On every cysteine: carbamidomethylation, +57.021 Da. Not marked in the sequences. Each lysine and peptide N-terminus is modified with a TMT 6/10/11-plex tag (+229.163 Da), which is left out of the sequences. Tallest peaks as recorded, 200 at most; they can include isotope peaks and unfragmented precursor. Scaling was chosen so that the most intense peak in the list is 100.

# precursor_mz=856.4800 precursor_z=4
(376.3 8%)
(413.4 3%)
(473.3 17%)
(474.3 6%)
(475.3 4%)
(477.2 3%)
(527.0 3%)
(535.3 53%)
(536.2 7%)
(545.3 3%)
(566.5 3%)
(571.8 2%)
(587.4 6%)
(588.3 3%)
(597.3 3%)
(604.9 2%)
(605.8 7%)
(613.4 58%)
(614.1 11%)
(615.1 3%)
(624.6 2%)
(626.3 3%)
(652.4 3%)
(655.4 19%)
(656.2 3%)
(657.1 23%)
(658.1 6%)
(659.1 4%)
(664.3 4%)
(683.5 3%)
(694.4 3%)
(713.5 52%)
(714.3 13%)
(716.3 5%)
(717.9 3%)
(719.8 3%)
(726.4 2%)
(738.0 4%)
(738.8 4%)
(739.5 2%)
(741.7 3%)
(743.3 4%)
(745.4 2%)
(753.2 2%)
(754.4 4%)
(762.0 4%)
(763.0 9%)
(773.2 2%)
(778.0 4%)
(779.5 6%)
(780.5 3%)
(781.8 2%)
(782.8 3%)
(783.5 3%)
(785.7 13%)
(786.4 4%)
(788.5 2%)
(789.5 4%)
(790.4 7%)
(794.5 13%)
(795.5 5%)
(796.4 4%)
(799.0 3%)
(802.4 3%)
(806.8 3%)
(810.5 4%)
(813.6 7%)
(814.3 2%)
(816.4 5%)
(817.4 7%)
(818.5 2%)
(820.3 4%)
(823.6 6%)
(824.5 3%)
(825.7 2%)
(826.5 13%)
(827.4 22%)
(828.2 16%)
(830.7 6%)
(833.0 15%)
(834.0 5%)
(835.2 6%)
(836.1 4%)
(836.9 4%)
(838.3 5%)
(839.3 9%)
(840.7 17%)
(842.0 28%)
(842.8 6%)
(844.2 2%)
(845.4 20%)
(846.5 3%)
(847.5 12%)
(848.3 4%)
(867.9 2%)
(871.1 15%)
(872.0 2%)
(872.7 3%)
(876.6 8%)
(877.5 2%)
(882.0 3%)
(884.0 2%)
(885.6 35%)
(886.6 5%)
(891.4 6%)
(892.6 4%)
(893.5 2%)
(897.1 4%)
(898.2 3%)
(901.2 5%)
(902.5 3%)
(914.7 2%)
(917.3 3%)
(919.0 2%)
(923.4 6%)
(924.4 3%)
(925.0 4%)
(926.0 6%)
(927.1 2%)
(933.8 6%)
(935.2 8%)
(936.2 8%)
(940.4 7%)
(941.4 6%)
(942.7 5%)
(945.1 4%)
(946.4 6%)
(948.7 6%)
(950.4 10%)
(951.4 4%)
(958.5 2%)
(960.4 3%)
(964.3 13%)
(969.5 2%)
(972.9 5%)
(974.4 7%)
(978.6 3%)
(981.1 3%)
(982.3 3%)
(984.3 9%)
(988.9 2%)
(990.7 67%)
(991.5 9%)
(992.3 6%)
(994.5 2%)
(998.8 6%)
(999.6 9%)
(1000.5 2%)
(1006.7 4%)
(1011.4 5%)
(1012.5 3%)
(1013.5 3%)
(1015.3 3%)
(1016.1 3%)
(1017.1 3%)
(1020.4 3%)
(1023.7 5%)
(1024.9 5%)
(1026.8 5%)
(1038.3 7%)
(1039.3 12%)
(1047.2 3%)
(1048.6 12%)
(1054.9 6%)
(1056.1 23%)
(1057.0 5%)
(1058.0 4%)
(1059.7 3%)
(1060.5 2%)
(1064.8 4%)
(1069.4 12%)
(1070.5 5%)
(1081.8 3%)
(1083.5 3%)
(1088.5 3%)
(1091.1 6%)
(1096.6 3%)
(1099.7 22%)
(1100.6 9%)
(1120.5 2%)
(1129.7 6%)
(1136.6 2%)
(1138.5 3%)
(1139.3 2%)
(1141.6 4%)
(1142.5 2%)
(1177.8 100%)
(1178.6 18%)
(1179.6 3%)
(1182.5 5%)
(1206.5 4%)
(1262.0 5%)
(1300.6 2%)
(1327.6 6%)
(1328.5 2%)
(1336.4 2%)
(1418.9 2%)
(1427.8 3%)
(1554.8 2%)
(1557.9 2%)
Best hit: ILCEAPVESVVQVSGTVISRPAGQENPK (confidence 90%)
Mods: only the fixed ones
Molecular formula: C143[13C]8H254N38[15N]2O47S
Calculated mass: 3421.8645 Da
Precursor mass error: +7.7 ppm
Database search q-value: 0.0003
Species: Homo sapiens
Peak assignments: 376.3 = y(1); 473.3 = y(2); 474.3 = y(2) isotope; 535.3 = y(8)++; 587.4 = y(3); 613.4 = y(9)++; 657.1 = y(10)++; 713.5 = y(11)++; 745.4 = b(4); 763.0 = y(12)++; 816.4 = b(5); 826.5 = y(5)-H2O; 827.4 = y(5)-NH3 or b(13)++; 833.0 = y(14)-H2O++; 842.0 = y(14)++; 871.1 = b(14)++; 876.6 = y(15)-H2O++; 885.6 = y(15)++; 950.4 = b(16)++; 990.7 = b(17)-H2O++; 1048.6 = y(18)++; 1056.1 = b(18)++; 1069.4 = y(8); 1070.5 = y(8) isotope; 1099.7 = b(19)++; 1177.8 = b(20)++; 1554.8 = b(12)

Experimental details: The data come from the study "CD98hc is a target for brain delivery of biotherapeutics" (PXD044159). Origin (species): Homo sapiens. Cleavage enzyme: trypsin. These are CID spectra acquired on Orbitrap Fusion. The fragment scans are low resolution (about ±0.5 m/z).